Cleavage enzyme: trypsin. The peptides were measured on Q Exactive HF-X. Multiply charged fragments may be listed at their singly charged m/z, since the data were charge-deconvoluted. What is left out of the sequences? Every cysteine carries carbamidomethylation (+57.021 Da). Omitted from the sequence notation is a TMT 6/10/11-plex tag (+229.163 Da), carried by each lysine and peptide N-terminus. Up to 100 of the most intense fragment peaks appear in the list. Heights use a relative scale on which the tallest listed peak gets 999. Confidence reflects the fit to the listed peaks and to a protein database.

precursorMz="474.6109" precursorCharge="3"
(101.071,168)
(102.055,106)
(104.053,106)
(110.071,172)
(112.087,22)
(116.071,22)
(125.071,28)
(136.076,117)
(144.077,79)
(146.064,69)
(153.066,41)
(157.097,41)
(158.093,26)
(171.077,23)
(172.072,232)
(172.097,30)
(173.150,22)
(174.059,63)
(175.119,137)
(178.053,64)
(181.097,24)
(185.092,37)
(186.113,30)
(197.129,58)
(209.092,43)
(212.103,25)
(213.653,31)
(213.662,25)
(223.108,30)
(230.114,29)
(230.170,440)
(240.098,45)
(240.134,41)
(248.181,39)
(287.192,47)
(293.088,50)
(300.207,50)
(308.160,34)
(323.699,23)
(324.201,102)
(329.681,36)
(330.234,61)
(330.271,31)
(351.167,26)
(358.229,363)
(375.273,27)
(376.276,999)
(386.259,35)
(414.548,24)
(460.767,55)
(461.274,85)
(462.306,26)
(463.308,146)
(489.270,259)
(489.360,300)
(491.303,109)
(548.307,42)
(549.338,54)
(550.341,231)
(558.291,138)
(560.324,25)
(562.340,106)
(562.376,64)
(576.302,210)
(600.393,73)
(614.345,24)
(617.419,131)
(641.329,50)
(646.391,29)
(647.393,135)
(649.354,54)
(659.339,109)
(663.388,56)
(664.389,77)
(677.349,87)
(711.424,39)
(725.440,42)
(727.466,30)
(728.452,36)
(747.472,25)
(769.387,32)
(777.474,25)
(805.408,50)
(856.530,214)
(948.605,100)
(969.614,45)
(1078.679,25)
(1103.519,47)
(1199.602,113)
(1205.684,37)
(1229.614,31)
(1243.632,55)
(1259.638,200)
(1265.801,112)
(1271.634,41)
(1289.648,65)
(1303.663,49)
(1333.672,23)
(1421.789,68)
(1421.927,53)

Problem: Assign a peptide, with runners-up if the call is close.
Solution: GAMSTQQIK
Chance of being right: 99%

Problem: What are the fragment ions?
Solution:
  376.276 y1
  230.170 whole tag
  358.229 b2
  489.360 y2
  489.270 b3
  576.302 b4
  101.071 Q immonium
  558.291 b4-18
  617.419 y3
  659.339 b5-18
  104.053 M immonium
  677.349 b5
  461.274 a3
  600.393 y3-17
  330.234 a2
  649.354 a5
  805.408 b6
  287.192 b1
  548.307 a4
  728.452 y4-17
  727.466 y4-18

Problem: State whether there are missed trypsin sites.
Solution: No site was missed.

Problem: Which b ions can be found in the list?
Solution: b1, b2, b3, b4, b5 and b6.

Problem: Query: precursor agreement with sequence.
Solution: The computed m/z is 474.6111; the error is therefore -0.4 ppm.

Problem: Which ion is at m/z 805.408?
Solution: m/z 805.408 is due to b6, that is, the first 6 residues (GAMSTQ), charge 1+.